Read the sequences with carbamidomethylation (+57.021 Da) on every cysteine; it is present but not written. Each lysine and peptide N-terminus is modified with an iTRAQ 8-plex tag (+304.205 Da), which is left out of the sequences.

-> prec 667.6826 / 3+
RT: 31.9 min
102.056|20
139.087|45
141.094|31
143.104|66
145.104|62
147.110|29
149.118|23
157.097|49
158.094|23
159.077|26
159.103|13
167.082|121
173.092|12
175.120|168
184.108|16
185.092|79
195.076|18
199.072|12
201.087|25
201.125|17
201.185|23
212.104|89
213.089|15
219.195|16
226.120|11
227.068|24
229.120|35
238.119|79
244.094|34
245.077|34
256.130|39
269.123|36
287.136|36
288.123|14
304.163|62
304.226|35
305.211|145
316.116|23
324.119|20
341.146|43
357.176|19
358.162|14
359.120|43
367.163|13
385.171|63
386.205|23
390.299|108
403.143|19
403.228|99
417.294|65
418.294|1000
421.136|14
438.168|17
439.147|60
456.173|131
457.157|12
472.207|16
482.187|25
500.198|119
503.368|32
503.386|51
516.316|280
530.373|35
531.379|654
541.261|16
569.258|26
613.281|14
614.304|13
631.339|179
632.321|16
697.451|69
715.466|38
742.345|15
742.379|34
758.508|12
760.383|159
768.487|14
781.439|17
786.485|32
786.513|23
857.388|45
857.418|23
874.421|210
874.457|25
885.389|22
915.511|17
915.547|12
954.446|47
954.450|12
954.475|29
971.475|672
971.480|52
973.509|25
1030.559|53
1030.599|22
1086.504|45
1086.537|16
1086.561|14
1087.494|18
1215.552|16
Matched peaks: 175.120 is y1, 304.163 is y2, 403.228 is y3, 516.316 is y4, 631.339 is y5, 760.383 is y6, 874.421 is y7, 971.480 is y8, 1086.504 is y9, 1215.552 is y10, 418.294 is b1, 531.379 is b2, 715.466 is b4, 786.513 is b5, 915.547 is b6, 1030.559 is b7, 158.094 is y1-NH3, 287.136 is y2-NH3, 386.205 is y3-NH3, 614.304 is y5-NH3, 742.379 is y6-H2O, 857.388 is y7-NH3, 954.450 is y8-NH3, 697.451 is b4-H2O, 768.487 is b5-H2O, 390.299 is a1, 503.386 is a2, 758.508 is a5, 157.097 is internal PS-CO, 159.077 is internal SA, 167.082 is internal PS-H2O, 173.092 is internal AE-CO, 184.108 is internal PN-CO, 185.092 is internal PS, 201.087 is internal AE, 201.125 is internal DI-CO, 212.104 is internal PN, 227.068 is internal ED-H2O, 229.120 is internal DI, 238.119 is internal PSA-H2O, 244.094 is internal NE, 245.077 is internal ED, 256.130 is internal PSA, 316.116 is internal AED, 341.146 is internal PNE, 358.162 is internal EDI, 359.120 is internal NED, 385.171 is internal PSAE, 403.143 is internal SAED, 456.173 is internal EDPN, 472.207 is internal NEDI, 500.198 is internal PSAED, 569.258 is internal PNEDI, 102.056 is imm E, 305.211 is intact tag
Likeliest peptide: IIPSAEDPNEDIVER (99%)
Chemical formula: C79[13C]7H141N22[15N]O31
Calculated monoisotopic mass: 2000.0369 Da
Error: -5.5 ppm
Share of listed intensity explained: 73%
Backbone bonds with an ion: 13 of 14
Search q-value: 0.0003
From protein: Joining chain of multimeric IgA and IgM (AK6, A0ABI7X8W1)
Protein positions: 114-128
Neutral mass: 2000.026 Da
Residues the ladder does not order: P3-S4

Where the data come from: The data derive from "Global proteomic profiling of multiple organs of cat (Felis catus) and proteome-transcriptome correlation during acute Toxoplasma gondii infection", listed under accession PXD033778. Sample source (organism): Felis catus. The peptides result from digestion with trypsin. Instrument of acquisition: TripleTOF 5600.